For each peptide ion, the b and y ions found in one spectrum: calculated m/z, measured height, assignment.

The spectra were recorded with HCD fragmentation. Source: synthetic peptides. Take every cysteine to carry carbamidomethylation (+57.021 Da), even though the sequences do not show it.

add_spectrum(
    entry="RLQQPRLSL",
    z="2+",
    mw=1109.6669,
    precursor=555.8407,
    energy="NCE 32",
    mz_values=np.array([132.102,219.134,270.192,390.235,398.251,446.777,490.293,526.310,585.372,623.362,713.430,841.489,954.573]),
    intensity_values=np.array([13,37,7,61,18,16,26,100,26,5,13,34,37]),
    label=["y1","y2","b2","b6^2","b3","b7^2","b8^2","b4","y5","b5","y6","y7","y8"]
)

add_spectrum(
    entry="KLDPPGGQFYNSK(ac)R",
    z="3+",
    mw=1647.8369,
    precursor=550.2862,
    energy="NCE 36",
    mz_values=np.array([175.119,216.632,242.186,276.163,304.674,333.184,345.224,357.213,397.214,432.257,454.266,470.748,546.299,551.319,598.296,608.340,646.823,665.362,709.363,793.420,856.431,940.489,1098.533,1195.585]),
    intensity_values=np.array([19,1,3,4,5,1,7,24,1,33,13,4,100,2,4,14,6,19,87,53,46,16,5,3]),
    label=["y1","y3^2","b2","b5^2","b6^2","b7^2","y2","b3","b8^2","y3","b4","b9^2","y4","b5","y10^2","b6","y11^2","b7","y5","b8","y6","b9","y9","y10"]
)

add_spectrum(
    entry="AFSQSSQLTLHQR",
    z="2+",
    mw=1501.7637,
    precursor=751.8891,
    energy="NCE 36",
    mz_values=np.array([175.119,219.113,303.178,306.145,440.236,553.320,642.836,654.368,767.452,895.511,982.543,1069.575,1197.633,1284.666]),
    intensity_values=np.array([23,40,30,10,38,27,7,54,47,23,53,100,22,40]),
    label=["y1","b2","y2","b3","y3","y4","y11^2","y5","y6","y7","y8","y9","y10","y11"]
)

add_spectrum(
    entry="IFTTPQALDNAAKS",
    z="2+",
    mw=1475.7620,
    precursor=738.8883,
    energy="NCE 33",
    mz_values=np.array([234.145,261.160,305.182,362.207,376.219,490.262,507.764,558.288,605.289,682.346,718.373,789.410,917.469,1014.521,1115.569,1172.595,1216.617,1363.685]),
    intensity_values=np.array([17,71,6,19,4,18,48,6,15,3,12,21,7,100,14,1,27,4]),
    label=["y2","b2","y3","b3","y4","y5","y10^2","y11^2","y6","y13^2","y7","y8","y9","y10","y11","b11","y12","y13"]
)

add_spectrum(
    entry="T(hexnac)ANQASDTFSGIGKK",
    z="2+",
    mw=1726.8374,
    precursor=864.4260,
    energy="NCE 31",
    mz_values=np.array([147.113,275.208,332.229,445.313,502.335,589.367,619.822,676.844,712.362,736.435,837.483,952.510,1039.542,1110.579,1238.638,1352.680]),
    intensity_values=np.array([9,4,31,3,19,21,15,76,15,13,39,24,100,82,22,16]),
    label=["y1","y2","y3","y4","y5","y6","y12^2","y13^2","y14^2","y7","y8","y9","y10","y11","y12","y13"]
)

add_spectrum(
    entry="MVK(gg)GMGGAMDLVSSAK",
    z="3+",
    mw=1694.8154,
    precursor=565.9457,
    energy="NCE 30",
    mz_values=np.array([147.113,218.150,231.116,246.145,305.182,392.214,425.721,473.254,489.222,491.282,530.276,546.735,604.366,661.316,718.337,719.393,733.361,775.359,782.895,846.396,850.434,921.471,977.437,978.492,1035.514,1092.464,1166.554,1205.548,1223.576]),
    intensity_values=np.array([11,7,14,1,10,41,10,9,2,47,4,5,37,6,3,100,22,10,7,38,38,6,3,7,11,9,4,2,5]),
    label=["y1","y2","b2","y5^2","y3","y4","y8^2","b3","b9^2","y5","b4","b10^2","y6","b5","b6","y7","y14^2","b7","y15^2","b8","y8","y9","b9","y10","y11","b10","y12","b11","y13"]
)

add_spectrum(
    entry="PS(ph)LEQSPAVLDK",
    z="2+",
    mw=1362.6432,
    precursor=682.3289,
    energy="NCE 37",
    mz_values=np.array([147.113,262.140,265.058,375.224,474.292,507.185,545.329,642.382,729.414,857.473,986.515,1099.599]),
    intensity_values=np.array([41,53,21,59,23,7,11,100,56,13,16,8]),
    label=["y1","y2","b2","y3","y4","b4","y5","y6","y7","y8","y9","y10"]
)

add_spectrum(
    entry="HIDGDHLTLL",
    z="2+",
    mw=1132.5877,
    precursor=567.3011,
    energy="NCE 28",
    mz_values=np.array([132.102,245.186,251.150,338.146,346.234,366.177,394.688,423.199,445.212,501.754,538.226,596.377,675.284,768.425,788.369,883.452,889.416,996.536]),
    intensity_values=np.array([2,10,18,32,4,2,34,14,100,26,12,2,22,2,16,13,7,6]),
    label=["y1","y2","b2","b6^2","y3","b3","b7^2","b4","b8^2","b9^2","b5","y5","b6","y7","b7","y8","b8","y9"]
)

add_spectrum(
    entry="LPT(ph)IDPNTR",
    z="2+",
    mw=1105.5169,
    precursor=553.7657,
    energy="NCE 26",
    mz_values=np.array([175.119,211.144,244.135,358.190,392.158,487.262,497.224,602.289,620.269,715.373,896.387,993.440]),
    intensity_values=np.array([2,9,1,2,9,45,100,28,18,13,7,2]),
    label=["y1","b2","y4^2","y6^2","b3","y4","y8^2","y5","b5","y6","y7","y8"]
)

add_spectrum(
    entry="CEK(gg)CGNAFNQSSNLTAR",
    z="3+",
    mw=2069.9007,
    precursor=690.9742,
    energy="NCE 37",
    mz_values=np.array([175.119,246.156,290.081,347.204,375.139,432.160,460.288,467.679,532.218,541.213,574.331,661.363,692.249,748.395,749.271,863.313,876.453,934.351,990.496,1081.419,1137.565,1208.602]),
    intensity_values=np.array([24,12,12,26,2,2,15,7,20,1,23,59,7,100,4,6,46,9,58,3,10,2]),
    label=["y1","y2","b2","y3","b5^2","b6^2","y4","b7^2","b3","b8^2","y5","y6","b4","y7","b5","b6","y8","b7","y9","b8","y10","y11"]
)

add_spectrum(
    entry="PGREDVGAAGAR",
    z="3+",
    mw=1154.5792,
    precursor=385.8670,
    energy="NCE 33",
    mz_values=np.array([155.081,175.119,187.611,220.616,246.156,278.130,303.178,311.183,327.664,356.175,374.215,440.225,445.252,502.273,529.771,555.252,601.342,654.321,711.342,782.379]),
    intensity_values=np.array([4,28,2,5,5,100,37,3,1,3,56,4,18,45,24,38,6,4,21,5]),
    label=["b2","y1","y4^2","b4^2","y2","b5^2","y3","b3","b6^2","b7^2","y4","b4","y5","y6","y11^2","b5","y7","b6","b7","b8"]
)

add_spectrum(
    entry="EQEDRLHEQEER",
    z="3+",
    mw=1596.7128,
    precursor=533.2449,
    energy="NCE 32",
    mz_values=np.array([175.119,258.108,304.162,414.186,433.204,454.715,470.728,548.778,561.263,606.292,647.787,670.813,690.305,734.842,771.363,827.364,908.422,1037.465]),
    intensity_values=np.array([22,8,15,15,10,5,2,22,30,32,5,100,43,15,5,5,2,2]),
    label=["y1","b2","y2","y6^2","y3","b7^2","y7^2","y8^2","y4","y9^2","b10^2","y10^2","y5","y11^2","b6","y6","b7","b8"]
)

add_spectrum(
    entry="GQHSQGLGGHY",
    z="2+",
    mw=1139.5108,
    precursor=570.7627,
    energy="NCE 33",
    mz_values=np.array([182.081,186.087,319.140,323.146,376.162,410.178,433.183,478.223,480.226,538.237,546.267,595.258,603.289,708.342,731.347,765.364,818.379,822.385,955.438]),
    intensity_values=np.array([8,14,44,35,16,18,27,100,23,6,10,8,39,10,10,12,90,41,34]),
    label=["y1","b2","y2","b3","y3","b4","y4","y9^2","b10^2","b5","y5","b6","y6","b7","y7","b8","y8","b9","y9"]
)

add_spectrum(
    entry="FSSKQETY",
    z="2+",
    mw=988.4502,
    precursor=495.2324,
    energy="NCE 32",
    mz_values=np.array([182.081,235.108,283.129,354.172,378.182,404.695,450.235,540.230,578.293,668.325,707.336,755.357,808.384,842.389]),
    intensity_values=np.array([100,27,32,3,3,4,6,8,14,11,24,43,17,47]),
    label=["y1","b2","y2","b6^2","y6^2","b7^2","b4","y4","b5","y5","b6","y6","b7","y7"]
)